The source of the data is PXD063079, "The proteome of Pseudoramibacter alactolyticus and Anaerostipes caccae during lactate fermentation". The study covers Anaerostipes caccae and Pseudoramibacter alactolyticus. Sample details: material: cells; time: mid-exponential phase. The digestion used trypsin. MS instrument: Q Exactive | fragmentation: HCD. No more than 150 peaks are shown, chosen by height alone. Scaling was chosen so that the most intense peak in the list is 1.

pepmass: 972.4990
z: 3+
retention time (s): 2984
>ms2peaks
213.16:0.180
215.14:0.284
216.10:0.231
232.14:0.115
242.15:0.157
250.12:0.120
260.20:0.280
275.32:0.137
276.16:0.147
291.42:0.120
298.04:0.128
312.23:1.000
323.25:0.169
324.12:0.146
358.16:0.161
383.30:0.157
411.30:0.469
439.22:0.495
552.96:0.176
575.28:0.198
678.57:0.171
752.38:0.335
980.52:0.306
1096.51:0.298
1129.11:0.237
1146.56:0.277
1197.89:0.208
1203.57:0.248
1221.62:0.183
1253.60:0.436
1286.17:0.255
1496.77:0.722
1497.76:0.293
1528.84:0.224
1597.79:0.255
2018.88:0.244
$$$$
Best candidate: VVLVVNTATGC(+57.02)GFTPQYKDIEAIYEK
Probability correct: 0.90
Molecular formula: C132H207N31O41S
Calculated mass: 2914.4786 Da
Mass error: -1.2 ppm
Intensity explained: 46%
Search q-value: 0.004
Source protein: Glutathione peroxidase (HMP0721_0481, E6MEP8)
Precursor neutral mass: 2914.475 Da
Assigned peaks:
| m/z | ion |
|---|---|
| 276.16 | y(2) |
| 439.22 | y(3) |
| 752.38 | y(6) |
| 1496.77 | y(12) |
| 1146.56 | y(20)^2 |
| 1203.57 | y(21)^2 |
| 312.23 | b(3) |
| 411.30 | b(4) |
| 383.30 | a(4) |
| 213.16 | VL internal |
| 216.10 | NT internal |
| 358.16 | DIE internal |